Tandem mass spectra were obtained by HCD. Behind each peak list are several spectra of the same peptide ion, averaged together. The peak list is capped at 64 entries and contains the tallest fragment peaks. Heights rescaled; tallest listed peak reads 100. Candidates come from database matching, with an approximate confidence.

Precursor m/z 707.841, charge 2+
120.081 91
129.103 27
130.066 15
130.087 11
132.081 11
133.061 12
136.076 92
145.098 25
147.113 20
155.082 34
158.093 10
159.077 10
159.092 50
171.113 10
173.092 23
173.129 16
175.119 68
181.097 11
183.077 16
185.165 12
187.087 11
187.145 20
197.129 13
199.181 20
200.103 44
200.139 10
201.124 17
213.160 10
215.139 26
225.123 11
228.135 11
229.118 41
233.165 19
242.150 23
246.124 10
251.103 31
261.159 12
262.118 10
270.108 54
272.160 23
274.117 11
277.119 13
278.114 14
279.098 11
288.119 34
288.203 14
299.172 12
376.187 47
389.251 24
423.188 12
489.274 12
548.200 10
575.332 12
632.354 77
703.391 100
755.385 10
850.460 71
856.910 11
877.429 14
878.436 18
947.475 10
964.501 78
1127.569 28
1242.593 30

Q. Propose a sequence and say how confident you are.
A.
- ATDYNFAGWTLR, probability 0.99

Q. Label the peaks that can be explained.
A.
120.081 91 [immonium F]
129.103 27 [unassigned]
130.066 15 [unassigned]
130.087 11 [unassigned]
132.081 11 [unassigned]
133.061 12 [unassigned]
136.076 92 [immonium Y]
145.098 25 [a2]
147.113 20 [unassigned]
155.082 34 [b2-H2O]
158.093 10 [y1-NH3]
159.077 10 [unassigned]
159.092 50 [immonium W]
171.113 10 [unassigned]
173.092 23 [b2]
173.129 16 [unassigned]
175.119 68 [y1]
181.097 11 [unassigned]
183.077 16 [unassigned]
185.165 12 [unassigned]
187.087 11 [unassigned]
187.145 20 [internal TL-CO]
197.129 13 [internal TL-H2O]
199.181 20 [unassigned]
200.103 44 [unassigned]
200.139 10 [unassigned]
201.124 17 [unassigned]
213.160 10 [unassigned]
215.139 26 [internal TL]
225.123 11 [unassigned]
228.135 11 [unassigned]
229.118 41 [unassigned]
233.165 19 [unassigned]
242.150 23 [unassigned]
246.124 10 [unassigned]
251.103 31 [internal DY-CO]
261.159 12 [unassigned]
262.118 10 [internal NF]
270.108 54 [b3-H2O]
272.160 23 [unassigned]
274.117 11 [unassigned]
277.119 13 [unassigned]
278.114 14 [internal YN]
279.098 11 [internal DY]
288.119 34 [b3]
288.203 14 [y2]
299.172 12 [unassigned]
376.187 47 [unassigned]
389.251 24 [y3]
423.188 12 [unassigned]
489.274 12 [unassigned]
548.200 10 [b5-NH3]
575.332 12 [y4]
632.354 77 [y5]
703.391 100 [y6]
755.385 10 [unassigned]
850.460 71 [y7]
856.910 11 [unassigned]
877.429 14 [unassigned]
878.436 18 [unassigned]
947.475 10 [y8-NH3]
964.501 78 [y8]
1127.569 28 [y9]
1242.593 30 [y10]

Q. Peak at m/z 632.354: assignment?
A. What appears at m/z 632.354 is y5, namely the last 5 residues (GWTLR), charge 1+.

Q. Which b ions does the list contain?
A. b2 and b3.

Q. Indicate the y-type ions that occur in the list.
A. y1, y2, y3, y4, y5, y6, y7, y8, y9 and y10.